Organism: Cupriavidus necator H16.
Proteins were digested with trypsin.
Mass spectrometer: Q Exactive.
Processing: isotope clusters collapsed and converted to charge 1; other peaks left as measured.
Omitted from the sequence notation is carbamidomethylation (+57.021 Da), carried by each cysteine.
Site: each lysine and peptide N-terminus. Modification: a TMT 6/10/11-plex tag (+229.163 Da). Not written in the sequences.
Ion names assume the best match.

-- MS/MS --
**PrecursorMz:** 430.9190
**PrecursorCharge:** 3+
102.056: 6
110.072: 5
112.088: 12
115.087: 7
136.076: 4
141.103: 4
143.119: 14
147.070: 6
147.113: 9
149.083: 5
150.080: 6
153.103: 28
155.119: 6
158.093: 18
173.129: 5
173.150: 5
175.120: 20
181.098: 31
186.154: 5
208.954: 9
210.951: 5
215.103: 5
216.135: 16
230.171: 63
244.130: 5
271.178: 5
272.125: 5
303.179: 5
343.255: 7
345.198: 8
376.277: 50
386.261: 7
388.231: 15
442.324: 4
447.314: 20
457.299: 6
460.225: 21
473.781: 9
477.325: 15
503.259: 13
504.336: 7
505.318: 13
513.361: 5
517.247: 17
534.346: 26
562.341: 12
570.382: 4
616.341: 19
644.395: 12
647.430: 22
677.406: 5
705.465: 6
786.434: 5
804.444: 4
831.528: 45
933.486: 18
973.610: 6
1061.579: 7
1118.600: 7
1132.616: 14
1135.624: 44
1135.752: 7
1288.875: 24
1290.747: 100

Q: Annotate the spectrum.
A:
376.277 → y_1
505.318 → y_2
831.528 → y_5
473.781 → y_6++
345.198 → b_1
460.225 → b_2
517.247 → b_3
786.434 → b_5
644.395 → y_3-NH3
1290.747 → precursor
102.056 → immonium E
112.088 → immonium R-NH3
230.171 → cleaved tag

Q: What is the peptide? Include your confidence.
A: DDGLREK, 95%

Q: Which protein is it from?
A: Small ribosomal subunit protein uS5 (rpsE, Q0K636), residues 14 to 20.

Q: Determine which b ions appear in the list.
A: b1, b2, b3 and b5.

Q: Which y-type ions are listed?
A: y1, y2, y5 and y6.